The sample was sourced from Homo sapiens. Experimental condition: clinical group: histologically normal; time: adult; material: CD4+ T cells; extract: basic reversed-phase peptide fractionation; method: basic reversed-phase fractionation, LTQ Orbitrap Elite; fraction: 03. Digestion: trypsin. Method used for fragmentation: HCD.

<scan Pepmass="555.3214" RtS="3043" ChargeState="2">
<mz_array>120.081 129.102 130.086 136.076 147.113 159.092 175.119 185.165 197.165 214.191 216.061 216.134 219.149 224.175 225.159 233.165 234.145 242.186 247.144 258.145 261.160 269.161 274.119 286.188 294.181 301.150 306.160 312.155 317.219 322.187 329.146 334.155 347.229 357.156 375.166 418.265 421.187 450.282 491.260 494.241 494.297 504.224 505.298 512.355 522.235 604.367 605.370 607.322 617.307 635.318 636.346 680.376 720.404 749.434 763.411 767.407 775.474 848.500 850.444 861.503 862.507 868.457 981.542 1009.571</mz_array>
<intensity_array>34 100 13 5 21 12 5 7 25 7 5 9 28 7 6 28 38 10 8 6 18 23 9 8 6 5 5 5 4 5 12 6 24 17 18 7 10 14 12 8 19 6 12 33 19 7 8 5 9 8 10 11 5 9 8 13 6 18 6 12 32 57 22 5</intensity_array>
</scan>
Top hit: KITSWFLSK
How sure: almost certain
Also possible: none in contention
PTMs: none
Theoretical neutral mass: 1108.6281 Da
Species: Homo sapiens
Observed mass: 1108.628 Da
Annotation: 147.11 y1, 234.15 y2, 347.23 y3, 494.30 y4, 680.38 y5, 767.41 y6, 868.46 y7, 981.54 y8, 242.19 b2, 763.41 b6, 129.10 y1-H2O, 130.09 y1-NH3, 216.13 y2-H2O, 850.44 y7-H2O, 224.18 b2-H2O, 225.16 b2-NH3, 214.19 a2, 357.16 internal TSW-H2O, 375.17 internal TSW, 421.19 internal SWF, 522.24 internal TSWF, 120.08 imm(F), 159.09 imm(W)